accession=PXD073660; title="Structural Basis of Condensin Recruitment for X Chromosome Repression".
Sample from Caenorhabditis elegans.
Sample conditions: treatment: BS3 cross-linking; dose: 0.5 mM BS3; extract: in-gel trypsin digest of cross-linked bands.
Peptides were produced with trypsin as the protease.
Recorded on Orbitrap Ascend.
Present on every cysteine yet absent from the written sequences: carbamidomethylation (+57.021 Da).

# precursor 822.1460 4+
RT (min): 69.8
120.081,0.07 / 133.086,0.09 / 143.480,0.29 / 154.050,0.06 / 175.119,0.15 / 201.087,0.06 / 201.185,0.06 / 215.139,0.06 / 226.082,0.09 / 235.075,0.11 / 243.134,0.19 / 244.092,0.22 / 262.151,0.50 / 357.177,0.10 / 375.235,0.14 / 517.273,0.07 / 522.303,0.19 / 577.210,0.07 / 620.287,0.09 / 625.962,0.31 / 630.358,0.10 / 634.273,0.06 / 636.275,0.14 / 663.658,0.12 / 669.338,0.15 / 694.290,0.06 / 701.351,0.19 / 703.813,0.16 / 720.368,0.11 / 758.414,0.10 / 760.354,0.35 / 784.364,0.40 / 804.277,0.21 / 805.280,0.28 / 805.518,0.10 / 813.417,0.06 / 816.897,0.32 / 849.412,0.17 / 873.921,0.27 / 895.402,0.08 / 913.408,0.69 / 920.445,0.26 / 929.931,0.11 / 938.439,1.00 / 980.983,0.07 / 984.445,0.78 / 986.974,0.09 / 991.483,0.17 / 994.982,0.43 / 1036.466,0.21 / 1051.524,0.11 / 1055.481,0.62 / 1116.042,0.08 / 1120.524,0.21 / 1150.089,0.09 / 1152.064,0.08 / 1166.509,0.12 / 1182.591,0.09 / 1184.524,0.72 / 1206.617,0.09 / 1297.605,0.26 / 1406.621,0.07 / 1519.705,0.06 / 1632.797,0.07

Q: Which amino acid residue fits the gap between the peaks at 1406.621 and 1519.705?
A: Difference 113.084, in line with leucine or isoleucine (L/I) (residue mass 113.084).

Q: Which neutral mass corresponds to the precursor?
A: Subtract 1.00728 from the m/z and multiply the result by 4: 3284.555 Da.

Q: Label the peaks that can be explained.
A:
175.12  y1 +R
262.15  y2 +S
375.24  y3 +I
522.30  y4 +F
669.34  y5 +M[+15.9949]
784.36  y6 +D
913.41  y7 +E
984.45  y8 +A
1055.48  y9 +A
1184.52  y10 +E
1297.61  y11 +I
235.08  b2 +SM[+15.9949]
694.29  b6
1036.47  b8 +WR
1406.62  b12
703.81  b12^2
1519.71  b13 +I
760.35  b13^2
1632.80  b14 +L
816.90  b14^2
873.92  b15^2 +N
938.44  b16^2 +E
994.98  b17^2 +L
1051.52  b18^2 +I
1116.04  b19^2 +E
720.37  y6-64
849.41  y7-64
895.40  y7-18
920.45  y8-64
991.48  y9-64
1120.52  y10-64
1166.51  y10-18
577.21  b5-18
929.93  b16-17^2
201.09  int EA
215.14  int EL-28
226.08  int NE-18
243.13  int EL
244.09  int NE
357.18  int LNE
120.08  imm(F)

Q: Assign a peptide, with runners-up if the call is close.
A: SM[+15.9949]CSLVWRPSADILNELIEAAEDM[+15.9949]FISR 99%

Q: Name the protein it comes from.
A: Condensin complex subunit 1 (dpy-28, Q9U2M1), residues 740 to 767.